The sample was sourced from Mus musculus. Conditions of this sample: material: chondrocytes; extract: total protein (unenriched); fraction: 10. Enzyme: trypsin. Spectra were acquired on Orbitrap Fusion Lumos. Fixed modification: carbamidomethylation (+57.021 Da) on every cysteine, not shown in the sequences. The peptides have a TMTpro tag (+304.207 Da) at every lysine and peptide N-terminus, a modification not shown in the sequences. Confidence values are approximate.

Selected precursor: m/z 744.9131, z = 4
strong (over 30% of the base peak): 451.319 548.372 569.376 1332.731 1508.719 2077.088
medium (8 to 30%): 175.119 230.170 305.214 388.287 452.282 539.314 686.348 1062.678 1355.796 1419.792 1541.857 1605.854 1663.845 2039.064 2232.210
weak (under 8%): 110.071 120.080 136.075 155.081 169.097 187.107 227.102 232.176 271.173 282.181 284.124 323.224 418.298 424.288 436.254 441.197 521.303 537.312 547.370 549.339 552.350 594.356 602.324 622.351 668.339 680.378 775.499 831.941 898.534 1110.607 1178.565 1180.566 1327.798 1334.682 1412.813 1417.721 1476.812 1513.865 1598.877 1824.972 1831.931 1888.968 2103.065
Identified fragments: 451.319 [y1 +K] | 548.372 [y2 +P] | 775.499 [y4 +NL] | 452.282 [b1 +F] | 539.314 [b2 +S] | 686.348 [b3 +M(ox)] | 1419.792 [b7] | 1476.812 [b8 +G] | 1605.854 [b9 +E] | 831.941 [b10^2 +G] | 1888.968 [b12 +PE] | 2103.065 [b14 +VD] | 521.303 [b2-18] | 622.351 [b3-64] | 668.339 [b3-18] | 1355.796 [b7-64] | 1412.813 [b8-64] | 1541.857 [b9-64] | 1598.877 [b10-64] | 1824.972 [b12-64] | 2039.064 [b14-64] | 424.288 [a1] | 284.124 [EGP internal] | 441.197 [PEVD internal] | 120.080 [Imm-F] | 305.214 [cleaved tag]
Proposed peptide: FSM(ox)PGFKGEGPEVDVNLPK - firm
Modified residues: oxidation on M3
Chemical formula: C117[13C]21H217N25[15N]6O38S
Theoretical neutral mass: 2975.6248 Da
Bonds covered: 12 of 18
Protein: AHNAK nucleoprotein (Ahnak, E9Q616)
Taxon: Mus musculus
Observed mass: 2975.623 Da
Residues the ladder does not order: P4-K7, P11-E12, V13-D14, N16-L17